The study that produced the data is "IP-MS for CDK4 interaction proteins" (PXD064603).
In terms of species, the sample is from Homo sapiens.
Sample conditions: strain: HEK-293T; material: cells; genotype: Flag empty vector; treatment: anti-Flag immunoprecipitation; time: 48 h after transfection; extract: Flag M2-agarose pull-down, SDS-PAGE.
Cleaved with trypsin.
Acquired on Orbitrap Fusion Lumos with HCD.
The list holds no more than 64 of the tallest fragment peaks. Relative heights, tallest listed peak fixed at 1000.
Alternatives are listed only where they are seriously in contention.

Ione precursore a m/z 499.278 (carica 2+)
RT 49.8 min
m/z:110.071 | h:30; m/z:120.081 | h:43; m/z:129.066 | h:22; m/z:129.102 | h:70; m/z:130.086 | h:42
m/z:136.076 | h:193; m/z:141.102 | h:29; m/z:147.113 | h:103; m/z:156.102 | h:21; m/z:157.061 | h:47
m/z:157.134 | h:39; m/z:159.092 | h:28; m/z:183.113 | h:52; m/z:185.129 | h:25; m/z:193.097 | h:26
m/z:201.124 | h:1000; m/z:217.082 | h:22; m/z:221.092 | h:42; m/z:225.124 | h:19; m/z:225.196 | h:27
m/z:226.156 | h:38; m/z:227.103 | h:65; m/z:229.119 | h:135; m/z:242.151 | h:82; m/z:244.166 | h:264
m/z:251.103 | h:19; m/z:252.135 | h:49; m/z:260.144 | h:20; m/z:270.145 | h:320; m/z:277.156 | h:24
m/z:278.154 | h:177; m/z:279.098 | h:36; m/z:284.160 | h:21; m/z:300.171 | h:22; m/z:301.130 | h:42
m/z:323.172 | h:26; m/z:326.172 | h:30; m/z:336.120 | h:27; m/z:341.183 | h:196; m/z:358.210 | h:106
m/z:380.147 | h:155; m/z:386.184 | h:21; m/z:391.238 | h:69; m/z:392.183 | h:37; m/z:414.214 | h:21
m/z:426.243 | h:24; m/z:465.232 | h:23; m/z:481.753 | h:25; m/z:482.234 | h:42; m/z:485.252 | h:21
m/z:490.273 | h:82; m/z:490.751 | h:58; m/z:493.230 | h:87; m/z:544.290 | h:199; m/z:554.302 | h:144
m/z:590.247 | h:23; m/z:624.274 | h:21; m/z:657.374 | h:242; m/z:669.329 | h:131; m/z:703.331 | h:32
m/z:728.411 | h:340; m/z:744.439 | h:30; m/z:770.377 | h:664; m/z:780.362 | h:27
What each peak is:
y1 +K: 147.113
y2 +P: 244.166
y3 +N: 358.210
y4 +W: 544.290
y5 +L: 657.374
y6 +A: 728.411
b1 +[Formyl]-Q: 157.061
b2 +L: 270.145
b3 +A: 341.183
y1-H2O: 129.102
y1-NH3: 130.086
y2-H2O: 226.156
b2-H2O: 252.135
b3-H2O: 323.172
a1: 129.066
a2: 242.151
prec-H2O²⁺: 490.273
internal LWN: 414.214
internal ALWN: 485.252
W immonium: 159.092
Ranking:
1. [Formyl]-QLALWNPK: 0.90
Elemental formula: C47H72N12O12
Share of listed intensity explained: 38%
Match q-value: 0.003
Taxon: Homo sapiens
Neutral mass: 996.541 Da
Order taken from the database: none